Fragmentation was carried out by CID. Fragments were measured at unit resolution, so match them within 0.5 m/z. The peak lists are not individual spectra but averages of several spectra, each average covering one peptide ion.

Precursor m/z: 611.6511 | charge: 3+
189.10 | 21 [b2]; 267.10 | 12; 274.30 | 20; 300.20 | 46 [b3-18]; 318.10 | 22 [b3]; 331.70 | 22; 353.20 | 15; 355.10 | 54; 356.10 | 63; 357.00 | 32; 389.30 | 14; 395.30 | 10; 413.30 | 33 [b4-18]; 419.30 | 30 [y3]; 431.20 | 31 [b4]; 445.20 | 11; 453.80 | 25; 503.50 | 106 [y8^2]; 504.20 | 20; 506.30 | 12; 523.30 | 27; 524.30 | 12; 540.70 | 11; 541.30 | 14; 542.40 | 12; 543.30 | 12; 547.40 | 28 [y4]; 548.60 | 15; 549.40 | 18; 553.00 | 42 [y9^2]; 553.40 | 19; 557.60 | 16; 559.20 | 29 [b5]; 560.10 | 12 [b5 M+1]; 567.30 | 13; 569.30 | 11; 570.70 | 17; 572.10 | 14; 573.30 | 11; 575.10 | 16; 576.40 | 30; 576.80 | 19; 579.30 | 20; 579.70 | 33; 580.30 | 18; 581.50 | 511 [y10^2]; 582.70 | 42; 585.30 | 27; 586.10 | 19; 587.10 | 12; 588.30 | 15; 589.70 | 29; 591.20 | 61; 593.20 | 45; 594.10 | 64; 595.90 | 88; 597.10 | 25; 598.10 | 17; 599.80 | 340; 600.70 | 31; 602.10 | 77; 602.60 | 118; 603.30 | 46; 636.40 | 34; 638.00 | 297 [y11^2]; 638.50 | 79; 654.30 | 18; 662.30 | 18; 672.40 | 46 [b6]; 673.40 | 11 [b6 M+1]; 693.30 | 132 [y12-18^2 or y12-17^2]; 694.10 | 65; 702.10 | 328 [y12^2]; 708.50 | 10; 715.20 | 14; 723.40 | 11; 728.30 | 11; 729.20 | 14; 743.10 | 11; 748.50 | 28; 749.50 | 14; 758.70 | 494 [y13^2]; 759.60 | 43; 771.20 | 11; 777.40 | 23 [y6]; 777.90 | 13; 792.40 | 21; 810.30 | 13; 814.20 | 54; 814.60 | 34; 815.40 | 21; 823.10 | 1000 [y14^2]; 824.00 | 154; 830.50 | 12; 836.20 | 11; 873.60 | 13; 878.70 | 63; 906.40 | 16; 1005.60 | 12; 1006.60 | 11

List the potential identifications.
STELQIGVVEDDKPFR
Estimated confidence: very strong

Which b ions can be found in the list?
b2, b3, b4, b5 and b6.

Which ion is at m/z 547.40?
The ion y4 accounts for m/z 547.40: the last 4 residues (KPFR), charge 1+.